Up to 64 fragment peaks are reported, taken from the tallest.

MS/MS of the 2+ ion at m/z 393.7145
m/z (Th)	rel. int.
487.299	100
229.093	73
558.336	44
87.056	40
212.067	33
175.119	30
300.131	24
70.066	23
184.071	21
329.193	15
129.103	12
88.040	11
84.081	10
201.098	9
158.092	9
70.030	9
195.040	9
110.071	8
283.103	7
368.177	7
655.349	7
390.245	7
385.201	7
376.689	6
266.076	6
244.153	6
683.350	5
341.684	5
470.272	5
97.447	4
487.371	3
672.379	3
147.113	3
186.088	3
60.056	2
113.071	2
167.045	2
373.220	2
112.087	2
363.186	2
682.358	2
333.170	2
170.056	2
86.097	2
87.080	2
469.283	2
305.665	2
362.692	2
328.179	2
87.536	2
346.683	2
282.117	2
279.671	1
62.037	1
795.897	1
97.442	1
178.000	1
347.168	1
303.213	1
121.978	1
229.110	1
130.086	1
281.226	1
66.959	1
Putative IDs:
  NNAPSKR - 0.99
Formula: C31H55N13O11 | Calculated mass: 785.4144 Da | Precursor mass error: +0.1 ppm | Backbone bonds with an ion: 6 of 6 | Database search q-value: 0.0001 | Species: Mus musculus | Measured neutral mass: 785.414 Da | Residues the ladder does not order: none
Matched peaks: {"imm P": 70.07, "imm K-NH3": 84.08, "a1": 87.06, "imm R-NH3": 112.09, "y1-NH3": 158.09, "y1": 175.12, "internal NA": 186.09, "a2": 201.10, "b2-NH3": 212.07, "b2": 229.09, "y4++": 244.15, "y5++": 279.67, "b3-H2O": 282.12, "b3-NH3": 283.10, "b3": 300.13, "y2": 303.21, "y6-NH3++": 328.18, "y3-NH3": 373.22, "parent-NH3++": 385.20, "y3": 390.25, "y4-NH3": 470.27, "y4": 487.30, "y5": 558.34, "y6-NH3": 655.35, "y6": 672.38}

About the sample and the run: Organism of origin: Mus musculus. Conditions of this sample: material: whole brain lysate immunoprecipitate; treatment: control IgG IP; extract: gel plug in-gel tryptic digest. Protease for the digest: trypsin. MS/MS on Q Exactive Plus, fragmentation by HCD.